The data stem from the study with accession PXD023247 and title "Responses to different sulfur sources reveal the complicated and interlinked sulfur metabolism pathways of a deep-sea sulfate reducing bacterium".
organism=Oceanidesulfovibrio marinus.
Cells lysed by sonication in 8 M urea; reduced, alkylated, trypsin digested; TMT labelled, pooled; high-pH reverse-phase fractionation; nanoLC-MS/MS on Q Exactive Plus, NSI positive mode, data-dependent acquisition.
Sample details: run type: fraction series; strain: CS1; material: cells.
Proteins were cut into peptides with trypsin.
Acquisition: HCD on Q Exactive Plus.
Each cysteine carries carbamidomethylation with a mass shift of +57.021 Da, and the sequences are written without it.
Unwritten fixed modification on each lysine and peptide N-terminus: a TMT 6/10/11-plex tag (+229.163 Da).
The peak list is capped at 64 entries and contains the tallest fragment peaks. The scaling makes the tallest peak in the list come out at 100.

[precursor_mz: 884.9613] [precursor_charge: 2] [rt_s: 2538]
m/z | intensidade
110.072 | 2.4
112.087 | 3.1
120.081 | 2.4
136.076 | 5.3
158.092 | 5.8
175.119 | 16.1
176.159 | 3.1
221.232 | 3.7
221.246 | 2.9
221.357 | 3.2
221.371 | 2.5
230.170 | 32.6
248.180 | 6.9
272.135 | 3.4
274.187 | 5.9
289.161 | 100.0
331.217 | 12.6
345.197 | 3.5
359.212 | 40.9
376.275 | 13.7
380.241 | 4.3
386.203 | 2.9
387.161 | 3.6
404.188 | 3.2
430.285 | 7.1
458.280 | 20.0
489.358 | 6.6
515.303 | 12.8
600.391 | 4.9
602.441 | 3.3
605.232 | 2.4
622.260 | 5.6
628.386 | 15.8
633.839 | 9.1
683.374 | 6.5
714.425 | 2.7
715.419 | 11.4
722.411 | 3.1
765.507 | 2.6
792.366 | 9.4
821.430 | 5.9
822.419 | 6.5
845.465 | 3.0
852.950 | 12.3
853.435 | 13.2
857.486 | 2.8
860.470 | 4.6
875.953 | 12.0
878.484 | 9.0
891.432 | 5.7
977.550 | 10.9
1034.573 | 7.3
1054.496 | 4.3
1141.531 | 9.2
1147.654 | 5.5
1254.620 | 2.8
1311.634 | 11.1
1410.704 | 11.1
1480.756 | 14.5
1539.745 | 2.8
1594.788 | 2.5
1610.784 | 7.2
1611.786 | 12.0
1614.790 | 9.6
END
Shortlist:
- EVGLSYVGISMDGGR, 0.99
Modified residues: only the fixed ones; Backbone bonds with an ion: 12 of 14; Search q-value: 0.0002; From protein: Pre-heme d1 synthase (ahbC, A0A6P1ZKS9); Location: 136-150; Neutral mass: 1767.908 Da; Residues whose order the peaks leave open: S10-M11
Assignments: 112.087 is R-NH3 immonium, 136.076 is Y immonium, 158.092 is y1-NH3, 175.119 is y1, 230.170 is whole tag, 272.135 is y3-NH3, 289.161 is y3, 331.217 is a1, 359.212 is b1, 387.161 is y4-NH3, 404.188 is y4, 430.285 is a2, 458.280 is b2, 515.303 is b3, 600.391 is a4, 605.232 is y6-NH3, 622.260 is y6, 628.386 is b4, 715.419 is b5, 792.366 is y8, 860.470 is b6-H2O, 875.953 is p-H2O++, 878.484 is b6, 891.432 is y9, 977.550 is b7, 1034.573 is b8, 1054.496 is y10, 1141.531 is y11, 1147.654 is b9, 1254.620 is y12, 1311.634 is y13, 1410.704 is y14, 1480.756 is b12, 1594.788 is b14